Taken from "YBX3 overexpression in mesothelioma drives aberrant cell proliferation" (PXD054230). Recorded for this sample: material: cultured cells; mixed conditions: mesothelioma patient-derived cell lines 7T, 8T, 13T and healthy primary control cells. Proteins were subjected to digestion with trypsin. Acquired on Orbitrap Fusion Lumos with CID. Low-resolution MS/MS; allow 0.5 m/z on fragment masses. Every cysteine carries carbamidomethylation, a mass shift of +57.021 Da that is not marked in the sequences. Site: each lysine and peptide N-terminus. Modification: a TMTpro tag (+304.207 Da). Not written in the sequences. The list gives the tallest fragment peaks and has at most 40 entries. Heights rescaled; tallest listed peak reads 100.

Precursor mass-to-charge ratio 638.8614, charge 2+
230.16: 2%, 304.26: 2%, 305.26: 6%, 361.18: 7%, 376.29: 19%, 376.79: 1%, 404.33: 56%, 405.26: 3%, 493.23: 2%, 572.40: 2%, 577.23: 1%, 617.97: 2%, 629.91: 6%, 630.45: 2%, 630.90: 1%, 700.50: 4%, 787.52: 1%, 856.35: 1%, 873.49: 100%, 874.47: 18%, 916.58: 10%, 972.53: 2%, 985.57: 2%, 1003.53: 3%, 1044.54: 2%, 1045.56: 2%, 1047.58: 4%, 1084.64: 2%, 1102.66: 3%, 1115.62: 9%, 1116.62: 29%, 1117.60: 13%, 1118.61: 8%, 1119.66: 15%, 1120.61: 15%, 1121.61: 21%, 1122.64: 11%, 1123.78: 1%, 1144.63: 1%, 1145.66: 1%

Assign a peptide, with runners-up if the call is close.
VPAQSESVR, 0.99

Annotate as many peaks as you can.
ion	m/z
y3	361.18
a1	376.29
b1	404.33
b1 isotope	405.26
b3	572.40
p-H2O^2+	629.91
b4	700.50
b5	787.52
y8	873.49
y8 isotope	874.47
b6	916.58
b7-H2O	985.57
b7	1003.53
b8-H2O	1084.64
b8	1102.66

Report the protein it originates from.
Vasodilator-stimulated phosphoprotein (VASP, P50552), residues 299 to 307.

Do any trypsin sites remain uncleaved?
None.

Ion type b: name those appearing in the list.
b1, b3, b4, b5, b6, b7 and b8.